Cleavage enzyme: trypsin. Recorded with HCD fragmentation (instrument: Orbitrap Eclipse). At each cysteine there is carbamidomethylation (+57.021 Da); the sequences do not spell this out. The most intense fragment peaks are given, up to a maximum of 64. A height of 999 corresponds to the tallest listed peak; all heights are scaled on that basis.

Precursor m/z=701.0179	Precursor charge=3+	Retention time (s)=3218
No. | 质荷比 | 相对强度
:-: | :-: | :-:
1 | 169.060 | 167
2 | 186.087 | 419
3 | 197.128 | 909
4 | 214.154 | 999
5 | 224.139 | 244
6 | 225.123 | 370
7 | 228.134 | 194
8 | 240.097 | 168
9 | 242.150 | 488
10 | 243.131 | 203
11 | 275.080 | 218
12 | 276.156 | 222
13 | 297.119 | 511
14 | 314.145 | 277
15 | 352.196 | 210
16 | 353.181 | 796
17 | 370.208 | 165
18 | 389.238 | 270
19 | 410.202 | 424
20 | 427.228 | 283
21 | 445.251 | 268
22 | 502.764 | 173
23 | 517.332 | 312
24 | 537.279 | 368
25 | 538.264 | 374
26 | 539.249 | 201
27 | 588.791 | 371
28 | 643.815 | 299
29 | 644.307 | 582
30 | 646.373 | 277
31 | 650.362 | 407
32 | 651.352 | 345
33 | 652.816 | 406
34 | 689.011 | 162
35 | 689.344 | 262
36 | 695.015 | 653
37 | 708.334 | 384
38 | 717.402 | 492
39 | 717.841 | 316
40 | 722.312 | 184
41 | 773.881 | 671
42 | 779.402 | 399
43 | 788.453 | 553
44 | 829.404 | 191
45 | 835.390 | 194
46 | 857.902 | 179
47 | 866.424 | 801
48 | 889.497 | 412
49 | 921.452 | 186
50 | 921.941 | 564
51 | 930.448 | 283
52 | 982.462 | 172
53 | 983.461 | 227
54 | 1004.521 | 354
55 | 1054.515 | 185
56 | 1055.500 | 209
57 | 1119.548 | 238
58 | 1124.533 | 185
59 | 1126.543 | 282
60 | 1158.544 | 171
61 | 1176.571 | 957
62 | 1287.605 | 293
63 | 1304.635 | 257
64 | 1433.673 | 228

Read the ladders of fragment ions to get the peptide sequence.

With m/z 701.0179 and charge 3+, the precursor has a neutral mass of 2100.032 Da.

From the C-terminus, the y series, with water plus one proton (19.018) as its origin:
y2 276.156: +257.138 = a gap that fits E + K, or R + T (order open)
y3 389.238: +113.082 = L/I
y4 517.332: +128.094 = K
y5 646.373: +129.041 = E
y7 788.453: +142.080 = a mass that would fit A + A
y8 889.497: +101.044 = T
y9 1004.521: +115.024 = D
y10 1119.548: +115.027 = D
y11 1176.571: +57.023 = G
y12 1304.635: +128.064 = Q
y13 1433.673: +129.038 = E
Subtracting the last y ion from MH+: 667.37 = a gap of unknown composition

Start at 1.007 (a proton) and follow the b series from the N-terminus:
b2 242.150: +241.143 = a gap that fits L/I + Q (order open)
b3 370.208: +128.058 = Q
b4 427.228: +57.020 = G

Joining the ladders at b 427.228 and y 1433.673: 241.15 = a gap that fits L/I + Q (order open)

Together the steps give <gap 241.143>QG<gap 241.15>EQGDDT<gap 142.080>EKL<gap 257.138>, with each open stretch written as its mass. Each L may be isoleucine.

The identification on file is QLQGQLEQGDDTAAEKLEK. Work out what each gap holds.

QL weighs 241.143, for the gap of 241.143.
QL weighs 241.143, for the gap of 241.15.
AA weighs 142.074, for the gap of 142.080.
EK weighs 257.138, for the gap of 257.138.
The peptide's calculated mass is 2100.033 Da.

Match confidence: high, 99%
Fragment annotation:
  214.154 a2+
  1176.571 y11+
  866.424 y16++
  353.181 b3-NH3+
  773.881 y14++
  695.015 p-H2O+++
  644.307 y12-NH3++
  921.941 y17-NH3++
  788.453 y7+
  242.150 b2+
  410.202 b4-NH3+
  186.087 int. QG
  889.497 y8+
  650.362 b6-H2O+
  652.816 y12++
  779.402 b7-H2O+
  708.334 y13-H2O++
  538.264 b5-NH3+
  588.791 y11++
  225.123 b2-NH3+
  537.279 b5-H2O+
  1004.521 y9+
  651.352 b6-NH3+
  517.332 y4+
  643.815 y12-H2O++
  1287.605 y12-NH3+
  427.228 b4+
  930.448 y17++
  314.145 int. QGQ
  646.373 y5+
  389.238 y3+
  445.251 y8++
  1304.635 y12+
  224.139 b2-H2O+
  1119.548 y10+
  1433.673 y13+
  276.156 y2+
  352.196 b3-H2O+
  243.131 int. LE
  829.404 y15-NH3++
  921.452 y17-H2O++
  857.902 y16-NH3++
  502.764 y9++
  370.208 b3+